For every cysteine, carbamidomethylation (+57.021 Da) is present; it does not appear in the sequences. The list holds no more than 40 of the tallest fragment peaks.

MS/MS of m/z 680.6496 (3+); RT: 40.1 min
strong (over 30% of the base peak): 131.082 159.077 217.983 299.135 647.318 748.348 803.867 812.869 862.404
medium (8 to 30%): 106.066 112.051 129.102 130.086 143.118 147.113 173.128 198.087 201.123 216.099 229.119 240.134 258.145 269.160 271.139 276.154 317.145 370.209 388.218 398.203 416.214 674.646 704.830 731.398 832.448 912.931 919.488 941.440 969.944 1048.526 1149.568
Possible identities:
* TGGTVESDGSTESTGRLEEK, 99%
Mods: none
Calculated monoisotopic mass: 2038.9291 Da
Intensity explained: 86%
Source protein: Trinucleotide repeat-containing gene 6A protein (TNRC6A, Q8NDV7)
Location: 666-685
Species: Homo sapiens
Residues the ladder does not order: G9-S10, G15-E18
Peak identities: 812.869 [y15 2+]; 748.348 [y14 2+]; 862.404 [y16 2+]; 159.077 [b2]; 299.135 [b4-H2O]; 647.318 [y12 2+]; 803.867 [y15-H2O 2+]; 131.082 [a2]; 216.099 [b3]; 317.145 [b4]; 398.203 [b5-H2O]; 919.488 [y8]; 276.154 [y2]; 941.440 [y18 2+]; 129.102 [y1-H2O]; 258.145 [y2-H2O]; 201.123 [int(TV)]; 147.113 [y1]; 704.830 [y13 2+]; 173.128 [int(TV-CO)]; 912.931 [y17 2+]; 198.087 [b3-H2O]; 969.944 [y19 2+]; 416.214 [b5]; 731.398 [y6]; 1048.526 [y9]; 674.646 [prec-H2O 3+]; 130.086 [y1-NH3]; 832.448 [y7]; 1149.568 [y10]; 229.119 [int(VE)]; 388.218 [a5]

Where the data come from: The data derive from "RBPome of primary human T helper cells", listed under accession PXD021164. Derived from Homo sapiens. Sample details: material: induced regulatory CD4+ T cells; treatment: UV crosslinking; extract: oligo-dT RNA interactome capture eluate, RNase treated. For digestion, trypsin was used. Fragmentation was carried out by HCD, with Q Exactive HF as the instrument.